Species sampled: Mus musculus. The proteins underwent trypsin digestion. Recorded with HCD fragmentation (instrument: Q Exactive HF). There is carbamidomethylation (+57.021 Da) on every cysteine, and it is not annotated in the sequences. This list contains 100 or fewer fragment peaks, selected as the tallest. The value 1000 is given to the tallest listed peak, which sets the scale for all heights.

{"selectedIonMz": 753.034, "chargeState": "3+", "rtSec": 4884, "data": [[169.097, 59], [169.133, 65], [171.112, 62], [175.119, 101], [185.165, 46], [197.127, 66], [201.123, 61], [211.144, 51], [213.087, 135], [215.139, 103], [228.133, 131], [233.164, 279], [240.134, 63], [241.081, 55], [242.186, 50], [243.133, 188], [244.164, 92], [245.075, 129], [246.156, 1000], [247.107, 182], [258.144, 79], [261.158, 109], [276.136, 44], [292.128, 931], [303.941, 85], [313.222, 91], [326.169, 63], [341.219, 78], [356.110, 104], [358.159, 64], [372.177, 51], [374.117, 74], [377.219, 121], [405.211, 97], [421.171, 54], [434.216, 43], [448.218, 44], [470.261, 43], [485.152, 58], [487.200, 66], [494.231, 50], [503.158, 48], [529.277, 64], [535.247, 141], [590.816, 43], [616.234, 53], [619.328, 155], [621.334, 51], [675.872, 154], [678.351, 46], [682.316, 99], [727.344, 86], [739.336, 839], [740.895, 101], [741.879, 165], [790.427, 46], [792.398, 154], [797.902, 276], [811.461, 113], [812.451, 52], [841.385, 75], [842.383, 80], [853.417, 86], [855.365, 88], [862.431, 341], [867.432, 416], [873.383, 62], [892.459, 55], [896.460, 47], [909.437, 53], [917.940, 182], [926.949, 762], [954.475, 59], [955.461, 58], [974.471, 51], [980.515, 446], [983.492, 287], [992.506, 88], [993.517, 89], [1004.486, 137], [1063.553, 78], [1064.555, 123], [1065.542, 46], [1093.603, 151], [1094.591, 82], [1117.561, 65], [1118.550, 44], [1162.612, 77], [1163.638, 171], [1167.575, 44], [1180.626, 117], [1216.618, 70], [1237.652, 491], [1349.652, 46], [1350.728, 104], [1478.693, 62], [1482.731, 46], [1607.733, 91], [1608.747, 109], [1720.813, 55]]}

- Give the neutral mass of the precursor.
  M = (m/z − 1.00728) × 3 = 2256.080 Da.

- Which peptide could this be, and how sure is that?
  SGFIEEDELGSILKGFSSDAR
ID confidence: firm

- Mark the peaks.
  175.119: y1; 246.156: y2; 448.218: y4; 535.247: y5; 682.316: y6; 739.336: y7; 867.432: y8; 434.216: y8(2+); 980.515: y9; 1093.603: y10; 1180.626: y11; 590.816: y11(2+); 1237.652: y12; 619.328: y12(2+); 1350.728: y13; 675.872: y13(2+); 797.902: y15(2+); 862.431: y16(2+); 926.949: y17(2+); 983.492: y18(2+); 292.128: b3; 405.211: b4; 1162.612: y11-H2O; 917.940: y17-H2O(2+); 853.417: b16-NH3(2+); 377.219: a4; 171.112: internal LG; 201.123: internal SI; 215.139: internal IE-CO; 233.164: internal FI-CO; 240.134: internal LGS-H2O; 242.186: internal LK; 243.133: internal IE; 245.075: internal ED; 258.144: internal LGS; 261.158: internal FI; 356.110: internal EED-H2O; 358.159: internal DEL; 372.177: internal IEE; 374.117: internal EED; 487.200: internal IEED; 503.158: internal EEDE

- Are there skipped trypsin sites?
  Yes, 1; the enzyme did not cut after K14.

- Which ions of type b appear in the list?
  b3 and b4.

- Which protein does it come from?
  Parvalbumin alpha (Pvalb, P32848), residues 56 to 76.

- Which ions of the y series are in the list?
  y1, y2, y4, y5, y6, y7, y8, y9, y10, y11, y12, y13, y15, y16, y17 and y18.